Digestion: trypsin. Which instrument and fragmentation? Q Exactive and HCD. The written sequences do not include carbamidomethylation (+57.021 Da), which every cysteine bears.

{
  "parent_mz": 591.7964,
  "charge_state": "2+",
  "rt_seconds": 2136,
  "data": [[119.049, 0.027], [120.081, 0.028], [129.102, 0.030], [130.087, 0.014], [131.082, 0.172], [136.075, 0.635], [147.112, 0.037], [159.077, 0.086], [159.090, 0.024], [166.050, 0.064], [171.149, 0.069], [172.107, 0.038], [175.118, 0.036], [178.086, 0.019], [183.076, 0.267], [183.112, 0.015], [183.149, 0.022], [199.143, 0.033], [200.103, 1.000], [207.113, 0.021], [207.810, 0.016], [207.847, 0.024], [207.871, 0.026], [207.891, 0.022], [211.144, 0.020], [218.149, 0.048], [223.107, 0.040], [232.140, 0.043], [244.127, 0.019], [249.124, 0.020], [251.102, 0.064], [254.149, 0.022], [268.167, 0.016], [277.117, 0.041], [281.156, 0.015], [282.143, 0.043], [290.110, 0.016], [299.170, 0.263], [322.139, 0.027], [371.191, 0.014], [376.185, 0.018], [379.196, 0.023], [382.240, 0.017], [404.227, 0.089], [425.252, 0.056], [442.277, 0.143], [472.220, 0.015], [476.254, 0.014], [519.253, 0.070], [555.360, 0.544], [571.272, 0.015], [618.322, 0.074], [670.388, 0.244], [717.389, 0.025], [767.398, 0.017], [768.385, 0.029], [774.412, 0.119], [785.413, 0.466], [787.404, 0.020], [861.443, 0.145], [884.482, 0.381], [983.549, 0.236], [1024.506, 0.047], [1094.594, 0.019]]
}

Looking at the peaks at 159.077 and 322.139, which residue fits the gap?
A gap of 163.062 fits tyrosine (Y), residue mass 163.063.

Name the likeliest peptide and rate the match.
{"SAYSGVVDWAK": "99%"}

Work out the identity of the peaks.
136.08,Imm-Y
131.08,a2
861.44,y8
774.41,y7
404.23,y3
159.08,b2
618.32,y5
519.25,y4
218.15,y2
1024.51,y9
147.11,y1
129.10,y1-H2O
322.14,b3
717.39,y6
159.09,Imm-W
379.20,y7-NH3++
244.13,SGV internal
472.22,VDWA internal
130.09,y1-NH3
371.19,GVVD internal

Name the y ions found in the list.
y1, y2, y3, y4, y5, y6, y7, y8 and y9.

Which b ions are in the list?
b2 and b3.

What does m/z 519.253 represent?
The m/z 519.253 peak is y4, meaning the last 4 residues (DWAK), charge 1+.

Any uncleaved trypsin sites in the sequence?
No site was missed.